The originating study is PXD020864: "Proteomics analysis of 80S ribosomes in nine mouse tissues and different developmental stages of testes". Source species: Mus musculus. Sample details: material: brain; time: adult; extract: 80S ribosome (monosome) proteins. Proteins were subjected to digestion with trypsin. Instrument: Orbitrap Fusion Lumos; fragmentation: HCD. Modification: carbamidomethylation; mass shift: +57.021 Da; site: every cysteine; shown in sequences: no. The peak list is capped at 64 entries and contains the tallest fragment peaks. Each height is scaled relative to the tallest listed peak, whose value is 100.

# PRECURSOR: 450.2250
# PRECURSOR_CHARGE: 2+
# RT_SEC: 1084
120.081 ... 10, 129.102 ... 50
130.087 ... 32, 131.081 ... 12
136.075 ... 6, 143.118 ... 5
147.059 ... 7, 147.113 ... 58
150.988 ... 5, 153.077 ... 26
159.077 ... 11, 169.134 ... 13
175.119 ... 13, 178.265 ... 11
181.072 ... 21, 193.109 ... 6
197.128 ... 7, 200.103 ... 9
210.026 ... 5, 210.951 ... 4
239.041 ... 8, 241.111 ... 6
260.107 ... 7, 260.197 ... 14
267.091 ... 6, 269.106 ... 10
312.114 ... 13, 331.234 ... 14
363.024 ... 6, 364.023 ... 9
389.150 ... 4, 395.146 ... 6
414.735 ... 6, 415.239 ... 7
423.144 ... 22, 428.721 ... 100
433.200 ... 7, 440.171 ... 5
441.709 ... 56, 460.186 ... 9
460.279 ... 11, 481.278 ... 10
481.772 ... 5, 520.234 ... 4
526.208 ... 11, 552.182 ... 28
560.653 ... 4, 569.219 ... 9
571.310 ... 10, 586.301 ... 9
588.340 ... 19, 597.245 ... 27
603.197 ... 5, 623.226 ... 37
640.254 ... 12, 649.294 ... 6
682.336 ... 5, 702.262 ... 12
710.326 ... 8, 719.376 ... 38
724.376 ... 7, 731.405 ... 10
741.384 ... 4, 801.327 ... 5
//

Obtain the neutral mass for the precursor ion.
By the relation M = (m/z − 1.00728) × 2, M is 898.435 Da.

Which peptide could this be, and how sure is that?
(+43.01)-HMQEALK
How sure: probable, 90%

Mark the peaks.
129.10: y1-H2O; 130.09: y1-NH3; 147.11: y1; 153.08: a1; 181.07: b1; 260.11: int MQ; 260.20: y2; 312.11: b2; 331.23: y3; 389.15: int MQE; 423.14: b3-NH3; 440.17: b3; 441.71: prec-NH3++; 460.19: int MQEA; 460.28: y4; 552.18: b4-NH3; 569.22: b4; 571.31: y5-NH3; 588.34: y5; 623.23: b5-NH3; 640.25: b5; 719.38: y6

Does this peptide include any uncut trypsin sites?
None present.

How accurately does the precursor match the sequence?
Compared with the calculated m/z (450.2238), the error amounts to +2.6 ppm.

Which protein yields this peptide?
Microtubule-associated protein 1A (Map1a, Q9QYR6), residues 683 to 689.

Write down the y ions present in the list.
y1, y2, y3, y4, y5 and y6.